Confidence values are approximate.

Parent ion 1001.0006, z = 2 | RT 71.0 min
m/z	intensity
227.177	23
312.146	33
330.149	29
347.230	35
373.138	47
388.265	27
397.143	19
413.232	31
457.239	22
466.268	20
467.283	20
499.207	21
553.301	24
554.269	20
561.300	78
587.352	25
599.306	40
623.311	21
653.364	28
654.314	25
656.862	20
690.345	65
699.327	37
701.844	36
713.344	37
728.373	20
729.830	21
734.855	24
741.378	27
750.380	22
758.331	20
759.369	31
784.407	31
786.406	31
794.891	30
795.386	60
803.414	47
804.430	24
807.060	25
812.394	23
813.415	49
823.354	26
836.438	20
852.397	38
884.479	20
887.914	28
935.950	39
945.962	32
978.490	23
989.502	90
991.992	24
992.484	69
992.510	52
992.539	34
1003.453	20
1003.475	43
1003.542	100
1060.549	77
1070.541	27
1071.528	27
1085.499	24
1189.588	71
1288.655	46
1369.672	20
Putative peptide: LLADADNVEAWIEEKER
Certainty: 0.99
Mods: none
Monoisotopic mass: 1999.9851 Da
Mass error: +0.8 ppm
Intensity explained: 48%
Observed mass: 1999.987 Da
Fragment ions: b2 (227.177), ADAD internal (373.138), b4 (413.232), b5-H2O (466.268), y4 (561.300), b6 (599.306), y5 (690.345), y11++ (701.844), b7 (713.344), y12++ (759.369), y6-NH3 (786.406), y13++ (794.891), b8-NH3 (795.386), y6 (803.414), y14++ (852.397), y15++ (887.914), y16-NH3++ (935.950), y7 (989.502), precursor-H2O++ (991.992), precursor-NH3++ (992.484), y8 (1060.549), y9 (1189.588), y10 (1288.655)

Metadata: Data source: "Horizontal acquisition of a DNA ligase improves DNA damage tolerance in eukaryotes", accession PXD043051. The sample is from Adineta vaga. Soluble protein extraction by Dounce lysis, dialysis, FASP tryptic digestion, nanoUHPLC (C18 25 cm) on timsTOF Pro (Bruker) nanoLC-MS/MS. Sample conditions: material: whole animal soluble protein extract. Proteolytic enzyme: trypsin. The peptides were measured on timsTOF Pro.